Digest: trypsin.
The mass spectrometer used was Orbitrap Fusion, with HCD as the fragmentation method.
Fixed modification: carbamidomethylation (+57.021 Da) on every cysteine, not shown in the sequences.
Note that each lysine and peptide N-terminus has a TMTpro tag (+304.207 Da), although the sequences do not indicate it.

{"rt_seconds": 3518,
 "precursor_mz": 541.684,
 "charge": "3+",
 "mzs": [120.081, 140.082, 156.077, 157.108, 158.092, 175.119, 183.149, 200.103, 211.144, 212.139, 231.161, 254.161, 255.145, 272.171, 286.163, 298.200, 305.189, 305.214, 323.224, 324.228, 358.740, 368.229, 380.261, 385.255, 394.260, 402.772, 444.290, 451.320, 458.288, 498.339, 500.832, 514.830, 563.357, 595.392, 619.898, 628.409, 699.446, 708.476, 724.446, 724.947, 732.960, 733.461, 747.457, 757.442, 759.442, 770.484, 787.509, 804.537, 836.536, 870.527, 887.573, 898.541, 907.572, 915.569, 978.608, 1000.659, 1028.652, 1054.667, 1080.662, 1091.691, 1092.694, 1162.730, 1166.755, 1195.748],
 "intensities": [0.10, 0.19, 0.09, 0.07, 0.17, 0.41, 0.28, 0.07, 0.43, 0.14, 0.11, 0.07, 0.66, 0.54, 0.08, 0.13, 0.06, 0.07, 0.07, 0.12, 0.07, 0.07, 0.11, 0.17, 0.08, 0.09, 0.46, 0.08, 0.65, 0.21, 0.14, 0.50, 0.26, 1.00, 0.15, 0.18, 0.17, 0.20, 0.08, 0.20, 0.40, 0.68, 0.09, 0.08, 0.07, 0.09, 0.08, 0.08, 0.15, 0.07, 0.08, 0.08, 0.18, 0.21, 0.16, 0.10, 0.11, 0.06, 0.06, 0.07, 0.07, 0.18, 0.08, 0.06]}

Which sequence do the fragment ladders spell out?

Precursor m/z = 541.684, charge = 3+, neutral mass = 1622.030 Da.

y series from the C-terminal end, starting value H2O + H+ (19.018):
y1 175.119: +156.101 = R
y2 272.171: +97.052 = P
y3 385.255: +113.084 = L/I
y4 498.339: +113.084 = L/I
y5 595.392: +97.053 = P
y6 708.476: +113.084 = L/I
y7 836.536: +128.060 = Q
y8 907.572: +71.036 = A
y9 978.608: +71.036 = A
y10 1091.691: +113.083 = L/I
y11 1162.730: +71.039 = A
End of the y ladder to MH+: 460.31 = R with the terminal +304.21

b ions in order from the N-terminus, measured from a proton (1.007):
b? 787.509: +786.502 = a gap (residues unknown)
b? 915.569: +128.060 = Q
b? 1028.652: +113.083 = L/I

It matches RALAAQLPLIPR, which is 1622.032 Da by calculation. These steps cannot tell L from I.

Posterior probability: 99%
Fragment matches: y1-18 at 157.108 | y1-17 at 158.092 | y1 at 175.119 | int LP-28 at 183.149 | int AQ at 200.103 | int LP at 211.144 | b1^2+ at 231.161 | y2-18 at 254.161 | y2-17 at 255.145 | y2 at 272.171 | y5^2+ at 298.200 | tag ion at 305.214 | b3^2+ at 323.224 | int LPL at 324.228 | b4^2+ at 358.740 | y3-17 at 368.229 | y3 at 385.255 | b5^2+ at 394.260 | b6^2+ at 458.288 | y4 at 498.339 | b7^2+ at 514.830 | b8^2+ at 563.357 | y5 at 595.392 | b9^2+ at 619.898 | b3-17 at 628.409 | b4-17 at 699.446 | y6 at 708.476 | b5-17 at 770.484 | b5 at 787.509 | y7 at 836.536 | a6 at 887.573 | b6-17 at 898.541 | y8 at 907.572 | b6 at 915.569 | y9 at 978.608 | a7 at 1000.659 | b7 at 1028.652 | y10 at 1091.691 | y10 13C at 1092.694 | y11 at 1162.730